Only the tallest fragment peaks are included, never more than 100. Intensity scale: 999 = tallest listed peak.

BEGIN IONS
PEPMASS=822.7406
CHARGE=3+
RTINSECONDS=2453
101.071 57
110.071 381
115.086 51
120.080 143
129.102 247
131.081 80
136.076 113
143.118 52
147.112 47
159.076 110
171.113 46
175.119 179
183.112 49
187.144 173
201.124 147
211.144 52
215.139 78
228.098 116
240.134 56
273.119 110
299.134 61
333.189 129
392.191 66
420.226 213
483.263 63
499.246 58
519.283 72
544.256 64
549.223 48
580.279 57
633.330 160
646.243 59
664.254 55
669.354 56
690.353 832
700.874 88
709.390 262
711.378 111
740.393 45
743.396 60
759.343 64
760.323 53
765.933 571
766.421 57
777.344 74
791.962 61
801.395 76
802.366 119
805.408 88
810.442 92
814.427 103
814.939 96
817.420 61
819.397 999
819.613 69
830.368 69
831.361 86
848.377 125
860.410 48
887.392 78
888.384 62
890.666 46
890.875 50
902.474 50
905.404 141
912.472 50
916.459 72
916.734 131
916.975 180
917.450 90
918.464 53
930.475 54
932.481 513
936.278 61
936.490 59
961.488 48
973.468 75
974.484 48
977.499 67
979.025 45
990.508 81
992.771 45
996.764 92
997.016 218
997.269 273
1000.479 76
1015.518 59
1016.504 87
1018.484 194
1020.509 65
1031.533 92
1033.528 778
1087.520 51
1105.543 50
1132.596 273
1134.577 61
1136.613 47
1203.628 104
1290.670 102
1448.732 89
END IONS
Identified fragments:
m/z 175.12: y1 +R
m/z 333.19: y3 +SA
m/z 420.23: y4 +S
m/z 519.28: y5 +V
m/z 633.33: y6 +N
m/z 690.35: y7 +G
m/z 819.40: y8 +E
m/z 932.48: y9 +I
m/z 1033.53: y10 +T
m/z 1132.60: y11 +V
m/z 1203.63: y12 +A
m/z 1290.67: y13 +S
m/z 1448.73: y15 +SA
m/z 159.08: b2 +SA
m/z 273.12: b3 +N
m/z 549.22: b5 +FE
m/z 664.25: b6 +D
m/z 777.34: b7 +L
m/z 848.38: b8 +A
m/z 905.40: b9 +G
m/z 1018.48: b10 +I
m/z 801.40: y8-H2O
m/z 802.37: y8-NH3
m/z 1015.52: y10-H2O
m/z 1016.50: y10-NH3
m/z 646.24: b6-H2O
m/z 759.34: b7-H2O
m/z 760.32: b7-NH3
m/z 830.37: b8-H2O
m/z 831.36: b8-NH3
m/z 887.39: b9-H2O
m/z 888.38: b9-NH3
m/z 1000.48: b10-H2O
m/z 1087.52: b11-H2O
m/z 131.08: a2
m/z 143.12: int(GI-CO)
m/z 171.11: int(GI)
m/z 183.11: int(IS-H2O)
m/z 187.14: int(TI-CO)
m/z 201.12: int(IS)
m/z 215.14: int(TI)
m/z 120.08: F immonium
Proposed peptide: SANFEDLAGISASAVTIEGNVSSAR
Confidence in the match: very strong
PTMs: none | Chemical formula: C103H168N30O40 | Monoisotopic mass: 2465.2034 Da | Error: -1.4 ppm | Matched intensity: 56% | Bonds covered: 20 of 24 | Measured neutral mass: 2465.200 Da | Stretches of unproven order: S1-A2, F4-E5, S11-A12, S23-A24

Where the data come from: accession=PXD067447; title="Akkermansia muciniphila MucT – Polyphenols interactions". The specimen is from Akkermansia muciniphila ATCC BAA-835. Sample details: strain: MucT (ATCC BAA-835); material: cells; medium: basal medium; treatment: vehicle control; time: 21 h. The peptides result from digestion with trypsin. Spectra were acquired by HCD fragmentation; the instrument was Orbitrap Exploris 480.